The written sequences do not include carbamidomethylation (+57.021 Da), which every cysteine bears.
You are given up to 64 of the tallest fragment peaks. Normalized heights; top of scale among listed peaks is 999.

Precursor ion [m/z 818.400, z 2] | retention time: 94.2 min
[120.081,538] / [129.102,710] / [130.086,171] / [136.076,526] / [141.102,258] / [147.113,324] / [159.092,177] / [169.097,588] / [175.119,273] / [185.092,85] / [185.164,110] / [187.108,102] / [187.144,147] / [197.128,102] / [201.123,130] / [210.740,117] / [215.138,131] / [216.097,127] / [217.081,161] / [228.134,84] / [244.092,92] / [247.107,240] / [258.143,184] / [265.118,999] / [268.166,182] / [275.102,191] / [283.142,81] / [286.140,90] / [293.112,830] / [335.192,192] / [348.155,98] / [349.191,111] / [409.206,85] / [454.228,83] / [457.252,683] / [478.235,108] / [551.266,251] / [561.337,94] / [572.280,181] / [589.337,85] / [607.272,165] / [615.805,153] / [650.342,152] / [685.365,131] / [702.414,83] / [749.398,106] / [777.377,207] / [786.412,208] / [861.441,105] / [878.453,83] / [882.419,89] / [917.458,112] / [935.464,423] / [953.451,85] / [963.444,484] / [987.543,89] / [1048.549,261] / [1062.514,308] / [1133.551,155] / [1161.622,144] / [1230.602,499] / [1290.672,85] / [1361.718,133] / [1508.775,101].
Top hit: EYIPAVGEGIEEAMK - 99%
Modified residues: none | Formula: C72H114N16O25S
Annotation: 147.11 y_1 | 349.19 y_3 | 478.24 y_4 | 607.27 y_5 | 777.38 y_7 | 963.44 y_9 | 1062.51 y_10 | 1133.55 y_11 | 1230.60 y_12 | 615.81 y_12 2+ | 293.11 b_2 | 129.10 y_1-H2O | 130.09 y_1-NH3 | 275.10 b_2-H2O | 265.12 a_2 | 228.13 AVG internal | 244.09 GEG internal | 268.17 PAV internal | 286.14 VGE internal | 454.23 PAVGE internal | 136.08 Y immonium

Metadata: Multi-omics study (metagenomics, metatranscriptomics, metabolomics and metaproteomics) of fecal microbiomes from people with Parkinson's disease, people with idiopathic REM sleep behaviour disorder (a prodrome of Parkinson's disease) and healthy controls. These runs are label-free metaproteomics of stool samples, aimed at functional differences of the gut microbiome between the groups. Conditions of this sample: organism: human gut metagenome; material: feces. Digestion protease: trypsin. Mass spectrometer: Q Exactive HF.